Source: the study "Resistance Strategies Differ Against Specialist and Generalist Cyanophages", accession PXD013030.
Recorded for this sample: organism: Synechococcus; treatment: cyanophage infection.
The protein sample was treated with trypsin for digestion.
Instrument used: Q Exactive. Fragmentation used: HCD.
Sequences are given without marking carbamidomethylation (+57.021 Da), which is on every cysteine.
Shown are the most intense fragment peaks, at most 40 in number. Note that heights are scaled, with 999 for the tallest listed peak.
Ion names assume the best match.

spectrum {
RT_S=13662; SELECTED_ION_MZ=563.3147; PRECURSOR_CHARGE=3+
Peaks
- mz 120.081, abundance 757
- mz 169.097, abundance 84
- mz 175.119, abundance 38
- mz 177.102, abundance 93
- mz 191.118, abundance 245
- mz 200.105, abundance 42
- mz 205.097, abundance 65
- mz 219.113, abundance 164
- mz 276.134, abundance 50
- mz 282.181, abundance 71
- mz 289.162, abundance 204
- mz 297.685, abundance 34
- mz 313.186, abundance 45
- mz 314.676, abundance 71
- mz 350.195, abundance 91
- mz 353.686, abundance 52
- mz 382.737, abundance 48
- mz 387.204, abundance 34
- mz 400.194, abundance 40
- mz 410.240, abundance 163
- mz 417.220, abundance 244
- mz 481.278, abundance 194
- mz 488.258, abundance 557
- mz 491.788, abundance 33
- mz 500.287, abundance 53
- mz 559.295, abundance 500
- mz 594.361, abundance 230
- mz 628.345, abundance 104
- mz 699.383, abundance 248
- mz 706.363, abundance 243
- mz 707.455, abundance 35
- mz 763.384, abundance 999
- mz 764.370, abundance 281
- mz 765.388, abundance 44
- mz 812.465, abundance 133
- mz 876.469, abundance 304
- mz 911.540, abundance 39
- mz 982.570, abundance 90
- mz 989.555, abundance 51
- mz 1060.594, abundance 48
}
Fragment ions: [(175.12, "y(1)"), (289.16, "y(3)"), (417.22, "y(4)"), (488.26, "y(5)"), (559.30, "y(6)"), (706.36, "y(7)"), (353.69, "y(7)^2"), (763.38, "y(8)"), (876.47, "y(9)"), (989.56, "y(10)"), (1060.59, "y(11)"), (219.11, "b(2)"), (387.20, "b(4)"), (500.29, "b(5)"), (628.35, "b(6)"), (699.38, "b(7)"), (812.47, "b(8)"), (982.57, "b(10)"), (400.19, "y(4)-17"), (191.12, "a(2)"), (169.10, "internal-AP"), (177.10, "internal-GF-28"), (205.10, "internal-GF"), (276.13, "internal-GFA"), (282.18, "internal-PAL"), (313.19, "internal-ALQ"), (410.24, "internal-PALQ"), (481.28, "internal-PALQA"), (594.36, "internal-PALQAL"), (120.08, "imm F")]
Interpretation: FAPALQALLGFAAQGGR
Match probability: 99%
Chemical formula: C78H122N22O20
Precursor error: +1.0 ppm
Explained intensity: 89%
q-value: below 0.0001
Measured neutral mass: 1686.922 Da
Residues the ladder does not order: F1-A2, P3-A4